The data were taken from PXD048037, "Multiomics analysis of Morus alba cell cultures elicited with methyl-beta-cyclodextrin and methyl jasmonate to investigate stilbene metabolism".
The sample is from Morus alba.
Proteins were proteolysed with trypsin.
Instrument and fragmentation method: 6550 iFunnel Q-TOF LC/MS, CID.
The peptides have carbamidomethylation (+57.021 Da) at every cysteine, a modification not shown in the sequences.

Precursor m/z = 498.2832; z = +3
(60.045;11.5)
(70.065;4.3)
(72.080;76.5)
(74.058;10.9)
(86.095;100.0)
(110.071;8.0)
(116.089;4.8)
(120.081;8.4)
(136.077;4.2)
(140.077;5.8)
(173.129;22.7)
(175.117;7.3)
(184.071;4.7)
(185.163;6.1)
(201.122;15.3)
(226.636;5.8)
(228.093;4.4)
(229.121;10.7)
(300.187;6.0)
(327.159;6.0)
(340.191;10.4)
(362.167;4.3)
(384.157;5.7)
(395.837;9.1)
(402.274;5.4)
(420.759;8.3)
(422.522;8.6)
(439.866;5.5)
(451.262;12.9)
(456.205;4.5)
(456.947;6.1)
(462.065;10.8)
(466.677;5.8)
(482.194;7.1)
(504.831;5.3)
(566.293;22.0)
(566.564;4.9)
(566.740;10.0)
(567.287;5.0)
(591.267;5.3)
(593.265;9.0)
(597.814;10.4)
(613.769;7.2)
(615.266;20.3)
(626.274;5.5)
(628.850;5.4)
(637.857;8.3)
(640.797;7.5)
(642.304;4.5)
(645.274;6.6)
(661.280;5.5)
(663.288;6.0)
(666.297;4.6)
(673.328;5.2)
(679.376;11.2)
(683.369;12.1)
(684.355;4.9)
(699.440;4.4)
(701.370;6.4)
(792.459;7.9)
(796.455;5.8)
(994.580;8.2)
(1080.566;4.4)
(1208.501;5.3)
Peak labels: immonium S at 60.05, immonium V at 72.08, a1 at 74.06, immonium L/I at 86.10, immonium Y at 136.08, a2 at 173.13, y1 at 175.12, b2 at 201.12, b3 at 300.19, y5^2 at 340.19, y3 at 451.26, y4 at 566.29, y12-H2O^2 at 637.86, y5 at 679.38, b8-H2O at 683.37, b8 at 701.37, y6 at 792.46, b9-H2O at 796.46, y10 at 1080.57
Top hit: TVVLSGGSLIDYLR (near certain)
Molecular formula: C67H113N17O21 | Error: -1.3 ppm | Matched intensity: 54% | Protein match: Probable 6-phosphogluconolactonase (L484_001657, W9QUG6) | Protein positions: 111-124 | Termini: one end was not made by the enzyme | Residues whose order the peaks leave open: T1-V2, S5-S8, Y12-L13